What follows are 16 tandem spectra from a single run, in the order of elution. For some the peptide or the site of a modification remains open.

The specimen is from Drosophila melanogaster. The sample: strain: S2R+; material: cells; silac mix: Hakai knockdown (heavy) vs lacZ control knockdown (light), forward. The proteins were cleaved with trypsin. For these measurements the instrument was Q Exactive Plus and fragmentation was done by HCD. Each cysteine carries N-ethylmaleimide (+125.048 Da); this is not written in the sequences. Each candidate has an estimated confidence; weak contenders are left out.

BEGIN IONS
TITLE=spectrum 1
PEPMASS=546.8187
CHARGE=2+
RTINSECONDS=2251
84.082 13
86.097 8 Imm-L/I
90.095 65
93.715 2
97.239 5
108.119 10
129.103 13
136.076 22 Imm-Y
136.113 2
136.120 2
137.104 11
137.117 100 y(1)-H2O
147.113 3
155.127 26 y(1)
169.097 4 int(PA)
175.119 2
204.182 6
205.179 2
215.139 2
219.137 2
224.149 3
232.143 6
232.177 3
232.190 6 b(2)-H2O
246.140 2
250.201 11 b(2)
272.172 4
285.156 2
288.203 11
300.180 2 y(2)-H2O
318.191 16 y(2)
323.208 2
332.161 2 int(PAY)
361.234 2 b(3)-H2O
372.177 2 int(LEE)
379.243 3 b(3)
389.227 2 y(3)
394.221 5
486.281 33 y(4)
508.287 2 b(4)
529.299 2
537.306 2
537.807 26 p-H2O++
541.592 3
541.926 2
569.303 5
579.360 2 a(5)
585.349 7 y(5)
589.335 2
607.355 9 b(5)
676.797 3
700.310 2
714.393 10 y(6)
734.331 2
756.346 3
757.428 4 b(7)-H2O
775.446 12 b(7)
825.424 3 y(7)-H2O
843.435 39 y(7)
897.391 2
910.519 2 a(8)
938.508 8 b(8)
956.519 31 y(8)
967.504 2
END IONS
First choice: K(+8)LEEVPAYK(+8)
Assignment confidence: near certain, 99%
Share of listed intensity explained: 66%
Protein: GH11341p (Rpn5, Q9V3Z4)
Neutral mass: 1091.623 Da
Order not shown by the fragments: none

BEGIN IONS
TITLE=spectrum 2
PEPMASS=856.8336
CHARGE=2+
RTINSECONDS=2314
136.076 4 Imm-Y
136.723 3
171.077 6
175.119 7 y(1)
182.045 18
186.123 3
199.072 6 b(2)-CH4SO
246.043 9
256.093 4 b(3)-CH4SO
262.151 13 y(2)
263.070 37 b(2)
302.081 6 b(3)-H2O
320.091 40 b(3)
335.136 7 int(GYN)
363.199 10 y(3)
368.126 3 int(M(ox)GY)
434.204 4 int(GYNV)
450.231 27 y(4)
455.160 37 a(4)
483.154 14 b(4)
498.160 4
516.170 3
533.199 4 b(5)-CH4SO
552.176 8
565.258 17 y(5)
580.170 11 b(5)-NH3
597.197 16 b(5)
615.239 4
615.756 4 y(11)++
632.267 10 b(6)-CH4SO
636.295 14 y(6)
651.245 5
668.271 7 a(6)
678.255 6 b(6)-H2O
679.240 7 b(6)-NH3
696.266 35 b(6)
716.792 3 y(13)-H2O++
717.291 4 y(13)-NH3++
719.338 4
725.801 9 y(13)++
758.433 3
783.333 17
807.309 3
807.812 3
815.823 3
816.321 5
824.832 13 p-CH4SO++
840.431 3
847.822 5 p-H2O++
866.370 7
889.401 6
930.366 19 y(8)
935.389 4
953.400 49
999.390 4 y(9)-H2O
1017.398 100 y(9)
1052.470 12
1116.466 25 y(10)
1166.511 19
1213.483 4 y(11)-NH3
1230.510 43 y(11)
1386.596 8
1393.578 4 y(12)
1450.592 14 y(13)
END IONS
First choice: DM(ox)GYNVSMM(diox)ADSTSR
Assignment confidence: toss-up, 50%
Other contenders: DM(ox)GYNVSM(diox)MADSTSR [toss-up, 40%]
Protein: V-type proton ATPase catalytic subunit A isoform 2 (Vha68-2, Q27331)
Neutral mass: 1711.653 Da

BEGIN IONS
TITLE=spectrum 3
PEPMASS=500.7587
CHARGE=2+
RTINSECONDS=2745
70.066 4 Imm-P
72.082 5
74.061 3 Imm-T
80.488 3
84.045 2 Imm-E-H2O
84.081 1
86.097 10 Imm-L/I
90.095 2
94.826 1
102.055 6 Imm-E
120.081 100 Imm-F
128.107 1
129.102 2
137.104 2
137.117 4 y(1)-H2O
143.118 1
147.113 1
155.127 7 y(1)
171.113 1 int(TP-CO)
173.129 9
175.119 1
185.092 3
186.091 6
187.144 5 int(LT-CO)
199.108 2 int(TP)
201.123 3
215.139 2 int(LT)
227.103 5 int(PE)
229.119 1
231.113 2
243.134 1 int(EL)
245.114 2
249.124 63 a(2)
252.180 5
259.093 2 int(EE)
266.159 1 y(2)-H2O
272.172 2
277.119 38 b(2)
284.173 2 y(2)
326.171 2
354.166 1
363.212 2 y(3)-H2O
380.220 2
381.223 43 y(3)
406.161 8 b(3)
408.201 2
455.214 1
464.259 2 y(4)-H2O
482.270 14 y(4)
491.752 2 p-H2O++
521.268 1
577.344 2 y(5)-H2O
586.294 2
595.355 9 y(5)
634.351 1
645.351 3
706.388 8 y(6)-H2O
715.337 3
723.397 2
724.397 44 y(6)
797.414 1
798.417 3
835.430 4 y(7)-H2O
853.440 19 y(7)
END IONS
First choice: FEELTPEK(+8)
Assignment confidence: near certain, 99%
Share of listed intensity explained: 85%
Neutral mass: 999.503 Da
Order not shown by the fragments: none

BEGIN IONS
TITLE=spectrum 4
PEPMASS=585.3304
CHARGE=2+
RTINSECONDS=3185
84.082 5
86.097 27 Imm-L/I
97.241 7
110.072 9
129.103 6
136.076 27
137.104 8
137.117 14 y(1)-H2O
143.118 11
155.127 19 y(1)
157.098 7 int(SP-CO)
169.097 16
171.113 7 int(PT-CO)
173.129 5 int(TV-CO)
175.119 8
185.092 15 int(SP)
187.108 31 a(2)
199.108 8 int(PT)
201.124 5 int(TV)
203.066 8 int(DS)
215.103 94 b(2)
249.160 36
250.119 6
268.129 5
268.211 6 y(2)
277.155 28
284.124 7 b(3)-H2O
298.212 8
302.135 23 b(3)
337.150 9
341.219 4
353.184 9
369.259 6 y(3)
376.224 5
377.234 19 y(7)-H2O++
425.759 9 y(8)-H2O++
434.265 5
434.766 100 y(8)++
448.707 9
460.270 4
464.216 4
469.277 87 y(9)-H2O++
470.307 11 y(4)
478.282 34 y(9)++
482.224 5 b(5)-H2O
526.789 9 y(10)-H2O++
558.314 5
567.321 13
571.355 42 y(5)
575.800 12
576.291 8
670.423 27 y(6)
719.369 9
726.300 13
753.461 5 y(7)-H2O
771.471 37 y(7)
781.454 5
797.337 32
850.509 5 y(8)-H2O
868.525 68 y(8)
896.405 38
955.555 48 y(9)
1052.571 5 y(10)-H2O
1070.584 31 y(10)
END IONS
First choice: VDSPTVTTTLK(+8)
Assignment confidence: near certain, 99%
Share of listed intensity explained: 69%
Protein: Kinesin light chain (Klc, P46824)
Neutral mass: 1168.646 Da
Order not shown by the fragments: none

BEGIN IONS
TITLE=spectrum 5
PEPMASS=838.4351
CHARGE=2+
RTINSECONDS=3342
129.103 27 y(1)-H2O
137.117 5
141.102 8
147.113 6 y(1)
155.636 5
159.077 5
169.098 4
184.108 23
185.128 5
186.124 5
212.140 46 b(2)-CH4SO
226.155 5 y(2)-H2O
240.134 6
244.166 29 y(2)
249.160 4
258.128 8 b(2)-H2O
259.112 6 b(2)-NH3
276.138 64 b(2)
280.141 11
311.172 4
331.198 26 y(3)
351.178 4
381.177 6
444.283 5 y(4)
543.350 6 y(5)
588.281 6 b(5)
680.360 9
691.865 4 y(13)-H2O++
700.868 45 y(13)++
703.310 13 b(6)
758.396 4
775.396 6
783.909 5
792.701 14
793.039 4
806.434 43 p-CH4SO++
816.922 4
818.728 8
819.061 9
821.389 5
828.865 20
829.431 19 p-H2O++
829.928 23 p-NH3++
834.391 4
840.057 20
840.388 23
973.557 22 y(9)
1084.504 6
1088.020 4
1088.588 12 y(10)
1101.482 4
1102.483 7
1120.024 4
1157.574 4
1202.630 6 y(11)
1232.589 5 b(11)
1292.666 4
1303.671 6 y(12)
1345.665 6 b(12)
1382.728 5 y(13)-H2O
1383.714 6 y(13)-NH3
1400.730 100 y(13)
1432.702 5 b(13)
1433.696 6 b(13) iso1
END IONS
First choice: M(ox)KPTNN(deam)STLEVISPK
Assignment confidence: near certain, 99%
Share of listed intensity explained: 68%
Protein: Inositol-3-phosphate synthase (Inos, O97477)
Neutral mass: 1674.856 Da
Order not shown by the fragments: M1-K2, S7-E10

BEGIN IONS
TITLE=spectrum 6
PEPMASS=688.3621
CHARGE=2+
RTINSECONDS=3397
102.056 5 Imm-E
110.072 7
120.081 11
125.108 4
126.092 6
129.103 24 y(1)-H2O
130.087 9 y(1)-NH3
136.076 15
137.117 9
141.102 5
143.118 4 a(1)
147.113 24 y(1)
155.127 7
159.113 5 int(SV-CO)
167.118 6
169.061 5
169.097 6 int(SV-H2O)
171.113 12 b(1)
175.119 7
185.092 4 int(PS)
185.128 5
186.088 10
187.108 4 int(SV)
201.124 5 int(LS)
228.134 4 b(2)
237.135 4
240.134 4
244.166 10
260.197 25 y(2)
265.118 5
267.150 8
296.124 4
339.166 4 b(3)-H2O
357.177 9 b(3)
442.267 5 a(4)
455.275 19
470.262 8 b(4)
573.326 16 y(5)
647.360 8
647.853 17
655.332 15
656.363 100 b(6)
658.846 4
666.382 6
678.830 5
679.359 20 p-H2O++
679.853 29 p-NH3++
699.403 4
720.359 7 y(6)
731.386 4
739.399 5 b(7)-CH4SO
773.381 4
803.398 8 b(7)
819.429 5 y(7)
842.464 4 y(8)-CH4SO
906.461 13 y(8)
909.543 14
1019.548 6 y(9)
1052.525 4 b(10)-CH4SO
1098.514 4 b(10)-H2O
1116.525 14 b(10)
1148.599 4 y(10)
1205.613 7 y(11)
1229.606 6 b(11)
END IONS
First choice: (ac)-KGELSVM(ox)PSEIK
Assignment confidence: very likely, 90%
Share of listed intensity explained: 64%
Neutral mass: 1374.710 Da
Order not shown by the fragments: P8-E10

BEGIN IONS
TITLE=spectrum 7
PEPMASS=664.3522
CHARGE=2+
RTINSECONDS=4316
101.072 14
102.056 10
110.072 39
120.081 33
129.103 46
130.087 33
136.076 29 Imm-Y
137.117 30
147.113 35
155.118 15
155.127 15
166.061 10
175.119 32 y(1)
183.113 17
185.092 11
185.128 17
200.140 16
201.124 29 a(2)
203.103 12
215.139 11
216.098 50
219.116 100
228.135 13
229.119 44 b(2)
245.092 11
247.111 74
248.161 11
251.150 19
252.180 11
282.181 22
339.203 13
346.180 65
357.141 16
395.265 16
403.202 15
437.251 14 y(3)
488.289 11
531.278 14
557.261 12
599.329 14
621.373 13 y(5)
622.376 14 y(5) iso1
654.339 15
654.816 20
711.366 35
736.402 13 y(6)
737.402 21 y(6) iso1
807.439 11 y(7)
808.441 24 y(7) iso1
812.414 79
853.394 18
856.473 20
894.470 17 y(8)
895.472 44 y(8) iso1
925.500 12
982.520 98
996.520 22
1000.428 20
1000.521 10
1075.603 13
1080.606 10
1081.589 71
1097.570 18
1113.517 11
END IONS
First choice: LDTTSADAIYVR isolated at M+3
Assignment confidence: very likely, 85%
Share of listed intensity explained: 19%
Protein: RE69804p (Tpr2, Q8IGL2)
Neutral mass: 1326.690 Da (M+3 peak)
Order not shown by the fragments: L1-D2, A8-I9, Y10-V11

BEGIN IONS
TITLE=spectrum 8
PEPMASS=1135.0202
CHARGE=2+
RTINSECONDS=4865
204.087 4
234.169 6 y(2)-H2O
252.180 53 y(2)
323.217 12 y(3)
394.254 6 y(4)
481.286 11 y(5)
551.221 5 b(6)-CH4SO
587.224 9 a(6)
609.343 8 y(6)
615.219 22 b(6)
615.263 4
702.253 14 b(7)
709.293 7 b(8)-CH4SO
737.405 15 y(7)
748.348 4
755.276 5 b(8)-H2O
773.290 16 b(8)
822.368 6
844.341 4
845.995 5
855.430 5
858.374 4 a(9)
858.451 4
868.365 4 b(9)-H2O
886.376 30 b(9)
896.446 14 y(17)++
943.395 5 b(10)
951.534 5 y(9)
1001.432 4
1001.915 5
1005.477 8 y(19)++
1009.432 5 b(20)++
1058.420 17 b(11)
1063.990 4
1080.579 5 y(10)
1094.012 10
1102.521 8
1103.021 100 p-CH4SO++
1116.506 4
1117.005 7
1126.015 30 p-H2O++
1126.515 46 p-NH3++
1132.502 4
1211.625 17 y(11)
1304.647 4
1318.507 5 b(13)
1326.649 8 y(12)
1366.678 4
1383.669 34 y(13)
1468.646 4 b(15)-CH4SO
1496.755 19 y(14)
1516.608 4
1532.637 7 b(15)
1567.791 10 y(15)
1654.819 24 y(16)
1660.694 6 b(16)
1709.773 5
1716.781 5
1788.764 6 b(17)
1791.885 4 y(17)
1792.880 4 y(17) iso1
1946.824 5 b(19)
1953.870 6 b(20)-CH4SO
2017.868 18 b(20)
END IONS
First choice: GSDM(ox)AHSALGDMETIQQSAAPK(+8)
Assignment confidence: near certain, 99%
Share of listed intensity explained: 86%
Protein: ADP-ribosylation factor GTPase activating protein 3, isoform H (ArfGAP3, A8JNX0)
Neutral mass: 2268.026 Da
Order not shown by the fragments: G1-D3, M4-A5, T14-I15, P21-K22

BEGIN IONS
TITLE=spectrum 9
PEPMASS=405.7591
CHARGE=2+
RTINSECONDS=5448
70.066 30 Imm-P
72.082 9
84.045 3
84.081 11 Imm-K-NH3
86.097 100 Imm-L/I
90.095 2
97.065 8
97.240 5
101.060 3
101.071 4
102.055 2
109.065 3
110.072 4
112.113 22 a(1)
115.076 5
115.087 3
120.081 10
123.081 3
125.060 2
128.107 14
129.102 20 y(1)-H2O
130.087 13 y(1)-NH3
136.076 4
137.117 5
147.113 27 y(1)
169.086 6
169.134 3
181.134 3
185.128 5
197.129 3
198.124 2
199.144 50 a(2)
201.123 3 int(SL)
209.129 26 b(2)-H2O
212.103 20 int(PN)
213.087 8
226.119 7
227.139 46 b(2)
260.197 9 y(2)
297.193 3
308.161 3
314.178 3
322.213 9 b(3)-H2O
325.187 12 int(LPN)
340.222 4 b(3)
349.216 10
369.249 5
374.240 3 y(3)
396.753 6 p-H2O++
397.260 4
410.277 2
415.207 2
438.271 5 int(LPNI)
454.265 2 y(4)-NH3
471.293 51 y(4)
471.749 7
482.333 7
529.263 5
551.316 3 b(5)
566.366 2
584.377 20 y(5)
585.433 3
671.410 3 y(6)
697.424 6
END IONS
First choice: (+26)-LSLPNIK
Assignment confidence: likely, 70%
Neutral mass: 809.504 Da

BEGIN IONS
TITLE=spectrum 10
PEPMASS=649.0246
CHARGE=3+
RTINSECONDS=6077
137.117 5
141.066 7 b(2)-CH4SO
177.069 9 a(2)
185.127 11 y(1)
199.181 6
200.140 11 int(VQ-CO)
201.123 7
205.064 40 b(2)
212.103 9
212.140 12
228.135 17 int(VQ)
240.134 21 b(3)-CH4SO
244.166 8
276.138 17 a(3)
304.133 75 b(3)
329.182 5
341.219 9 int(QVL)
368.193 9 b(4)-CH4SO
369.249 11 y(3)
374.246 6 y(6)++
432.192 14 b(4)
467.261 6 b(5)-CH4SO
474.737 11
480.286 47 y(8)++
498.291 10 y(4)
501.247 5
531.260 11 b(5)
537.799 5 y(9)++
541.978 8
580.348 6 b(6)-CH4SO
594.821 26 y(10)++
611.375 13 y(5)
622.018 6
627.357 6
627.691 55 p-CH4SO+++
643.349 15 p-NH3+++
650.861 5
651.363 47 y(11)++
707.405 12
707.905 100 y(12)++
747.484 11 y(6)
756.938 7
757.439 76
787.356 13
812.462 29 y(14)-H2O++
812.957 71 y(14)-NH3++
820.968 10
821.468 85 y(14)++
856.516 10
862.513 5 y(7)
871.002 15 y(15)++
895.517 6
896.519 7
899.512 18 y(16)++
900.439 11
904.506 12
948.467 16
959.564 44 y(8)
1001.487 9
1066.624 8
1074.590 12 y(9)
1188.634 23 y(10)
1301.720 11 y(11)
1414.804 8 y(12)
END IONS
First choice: M(ox)GVQVLINDPDK(+8)LEAIR(+10)
Assignment confidence: near certain, 99%
Share of listed intensity explained: 76%
Protein: T-complex protein 1 subunit alpha (CCT1, P12613)
Neutral mass: 1944.052 Da
Order not shown by the fragments: A15-I16

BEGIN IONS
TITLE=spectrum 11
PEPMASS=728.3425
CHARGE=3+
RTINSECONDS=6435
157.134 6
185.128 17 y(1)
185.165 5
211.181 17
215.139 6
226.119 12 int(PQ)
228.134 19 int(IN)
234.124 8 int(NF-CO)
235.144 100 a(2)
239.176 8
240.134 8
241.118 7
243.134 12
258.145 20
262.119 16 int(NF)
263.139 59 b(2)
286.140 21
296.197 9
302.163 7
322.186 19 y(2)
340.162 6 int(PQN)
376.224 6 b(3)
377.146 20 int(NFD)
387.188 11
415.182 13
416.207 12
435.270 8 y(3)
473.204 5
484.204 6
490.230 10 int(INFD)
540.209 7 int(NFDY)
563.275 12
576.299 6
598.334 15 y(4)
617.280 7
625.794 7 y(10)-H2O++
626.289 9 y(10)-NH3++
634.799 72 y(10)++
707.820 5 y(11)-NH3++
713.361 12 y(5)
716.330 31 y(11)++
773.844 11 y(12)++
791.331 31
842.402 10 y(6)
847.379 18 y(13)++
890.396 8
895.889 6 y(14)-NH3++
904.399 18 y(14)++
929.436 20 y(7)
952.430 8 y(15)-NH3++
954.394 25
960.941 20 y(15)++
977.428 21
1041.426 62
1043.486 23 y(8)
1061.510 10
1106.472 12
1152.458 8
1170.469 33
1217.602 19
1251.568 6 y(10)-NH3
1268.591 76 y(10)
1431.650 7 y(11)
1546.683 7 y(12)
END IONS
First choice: YVINFDYPQNSEDYIHR(+10)
Assignment confidence: near certain, 99%
Share of listed intensity explained: 62%
Protein: ATP-dependent RNA helicase p62 (Rm62, P19109)
Neutral mass: 2182.006 Da
Order not shown by the fragments: Y1-V2, P8-Q9

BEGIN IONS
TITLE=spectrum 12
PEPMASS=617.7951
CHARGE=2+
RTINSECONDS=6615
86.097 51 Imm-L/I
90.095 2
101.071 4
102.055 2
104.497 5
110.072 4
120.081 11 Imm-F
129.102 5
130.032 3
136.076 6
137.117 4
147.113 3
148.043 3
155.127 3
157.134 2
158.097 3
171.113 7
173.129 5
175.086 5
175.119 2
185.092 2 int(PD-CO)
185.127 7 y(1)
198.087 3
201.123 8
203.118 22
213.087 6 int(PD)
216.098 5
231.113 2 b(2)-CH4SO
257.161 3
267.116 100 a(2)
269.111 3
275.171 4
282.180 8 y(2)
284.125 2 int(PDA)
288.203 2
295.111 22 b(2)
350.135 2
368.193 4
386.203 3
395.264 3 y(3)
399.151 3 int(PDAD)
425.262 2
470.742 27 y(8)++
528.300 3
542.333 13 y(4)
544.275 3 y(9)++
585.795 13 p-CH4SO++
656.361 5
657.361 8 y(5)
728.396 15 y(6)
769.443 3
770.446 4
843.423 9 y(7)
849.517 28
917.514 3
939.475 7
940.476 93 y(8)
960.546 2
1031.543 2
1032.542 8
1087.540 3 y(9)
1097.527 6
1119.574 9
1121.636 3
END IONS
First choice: M(ox)FPDADFLPR(+10)
Assignment confidence: near certain, 99%
Share of listed intensity explained: 65%
Protein: Rab proteins geranylgeranyltransferase component A (Rep, Q9V8W3)
Neutral mass: 1233.576 Da
Order not shown by the fragments: none

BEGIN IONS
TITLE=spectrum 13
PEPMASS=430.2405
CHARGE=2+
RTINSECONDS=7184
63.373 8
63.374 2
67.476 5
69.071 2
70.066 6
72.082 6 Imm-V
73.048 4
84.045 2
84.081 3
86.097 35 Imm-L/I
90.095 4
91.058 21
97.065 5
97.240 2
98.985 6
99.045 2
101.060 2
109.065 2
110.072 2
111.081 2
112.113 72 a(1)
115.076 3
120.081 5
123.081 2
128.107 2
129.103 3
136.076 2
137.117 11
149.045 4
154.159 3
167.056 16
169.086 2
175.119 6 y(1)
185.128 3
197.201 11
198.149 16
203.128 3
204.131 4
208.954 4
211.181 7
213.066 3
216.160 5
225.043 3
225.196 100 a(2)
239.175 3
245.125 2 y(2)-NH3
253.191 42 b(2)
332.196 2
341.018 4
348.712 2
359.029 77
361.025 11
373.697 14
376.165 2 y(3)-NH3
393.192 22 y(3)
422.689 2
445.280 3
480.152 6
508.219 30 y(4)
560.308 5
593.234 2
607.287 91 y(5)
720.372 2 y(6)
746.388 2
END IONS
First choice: (+26)-ILVDMSR
Assignment confidence: likely, 80%
Neutral mass: 858.466 Da

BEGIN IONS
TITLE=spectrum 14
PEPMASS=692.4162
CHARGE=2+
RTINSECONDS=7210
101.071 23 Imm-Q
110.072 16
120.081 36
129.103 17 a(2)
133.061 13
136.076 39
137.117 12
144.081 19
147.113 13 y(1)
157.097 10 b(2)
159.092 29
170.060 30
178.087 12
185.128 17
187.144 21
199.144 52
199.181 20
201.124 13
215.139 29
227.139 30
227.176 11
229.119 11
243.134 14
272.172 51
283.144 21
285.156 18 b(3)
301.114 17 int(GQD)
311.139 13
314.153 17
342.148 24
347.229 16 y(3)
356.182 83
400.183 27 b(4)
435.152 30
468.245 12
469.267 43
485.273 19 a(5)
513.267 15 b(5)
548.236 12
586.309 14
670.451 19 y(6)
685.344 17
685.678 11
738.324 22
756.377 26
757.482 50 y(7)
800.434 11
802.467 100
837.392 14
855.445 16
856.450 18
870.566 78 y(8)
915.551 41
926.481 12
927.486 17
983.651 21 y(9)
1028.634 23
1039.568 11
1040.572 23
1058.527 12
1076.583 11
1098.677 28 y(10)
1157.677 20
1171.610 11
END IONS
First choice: VGQDIISPIISIK isolated at M+1
Assignment confidence: very likely, 90%
Share of listed intensity explained: 24%
Protein: Protein sly1 homolog (Slh, Q24179)
Neutral mass: 1382.818 Da (M+1 peak)
Order not shown by the fragments: V1-G2, P8-I10, S11-I12

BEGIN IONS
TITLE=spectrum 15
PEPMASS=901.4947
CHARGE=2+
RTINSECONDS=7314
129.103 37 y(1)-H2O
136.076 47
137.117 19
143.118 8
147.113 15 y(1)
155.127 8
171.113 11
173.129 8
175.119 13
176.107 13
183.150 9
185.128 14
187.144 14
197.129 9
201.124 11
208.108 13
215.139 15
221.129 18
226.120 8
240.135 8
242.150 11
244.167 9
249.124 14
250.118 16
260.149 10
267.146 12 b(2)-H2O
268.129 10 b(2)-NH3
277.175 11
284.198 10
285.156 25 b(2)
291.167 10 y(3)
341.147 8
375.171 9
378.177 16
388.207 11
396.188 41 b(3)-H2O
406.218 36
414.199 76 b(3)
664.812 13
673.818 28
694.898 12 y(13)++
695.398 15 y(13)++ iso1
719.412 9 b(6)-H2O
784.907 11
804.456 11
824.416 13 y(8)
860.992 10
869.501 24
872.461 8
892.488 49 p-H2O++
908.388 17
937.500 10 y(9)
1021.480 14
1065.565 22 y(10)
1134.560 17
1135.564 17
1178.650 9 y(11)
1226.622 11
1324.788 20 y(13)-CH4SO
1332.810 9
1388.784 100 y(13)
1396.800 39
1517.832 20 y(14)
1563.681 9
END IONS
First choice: (ac)-NKEPLIQIAM(ox)TTLGSK
Assignment confidence: very likely, 90%
Share of listed intensity explained: 44%
Neutral mass: 1800.975 Da
Order not shown by the fragments: N1-K2, P4-L5, A9-L13, G14-S15

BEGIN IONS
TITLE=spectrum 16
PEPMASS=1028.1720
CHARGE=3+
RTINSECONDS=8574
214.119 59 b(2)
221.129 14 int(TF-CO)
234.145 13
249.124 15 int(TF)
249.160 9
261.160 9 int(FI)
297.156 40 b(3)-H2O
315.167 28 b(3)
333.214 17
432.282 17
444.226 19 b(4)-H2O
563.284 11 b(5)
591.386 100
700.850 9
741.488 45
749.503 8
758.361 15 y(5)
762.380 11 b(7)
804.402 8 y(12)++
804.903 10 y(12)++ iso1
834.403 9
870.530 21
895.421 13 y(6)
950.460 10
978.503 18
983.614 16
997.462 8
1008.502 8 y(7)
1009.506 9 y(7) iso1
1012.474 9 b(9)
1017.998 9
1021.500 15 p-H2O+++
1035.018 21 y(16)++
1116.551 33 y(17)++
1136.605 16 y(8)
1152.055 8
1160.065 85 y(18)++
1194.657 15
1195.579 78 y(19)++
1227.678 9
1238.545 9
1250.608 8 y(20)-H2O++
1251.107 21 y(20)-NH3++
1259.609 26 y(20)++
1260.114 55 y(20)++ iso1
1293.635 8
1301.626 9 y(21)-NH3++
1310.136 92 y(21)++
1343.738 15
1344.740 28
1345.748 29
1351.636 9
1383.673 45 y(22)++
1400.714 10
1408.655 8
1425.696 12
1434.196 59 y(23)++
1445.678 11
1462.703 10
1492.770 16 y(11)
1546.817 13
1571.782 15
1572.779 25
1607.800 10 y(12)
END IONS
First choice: NVTFTQASYNSFIDLQDKLHQNICR isolated at M+2
Assignment confidence: near certain, 99%
Share of listed intensity explained: 61%
Protein: Phenylalanine--tRNA ligase beta subunit (beta-PheRS, Q9VCA5)
Neutral mass: 3081.494 Da (M+2 peak)
Order not shown by the fragments: N1-V2, N10-I13, L15-D17, Q21-R25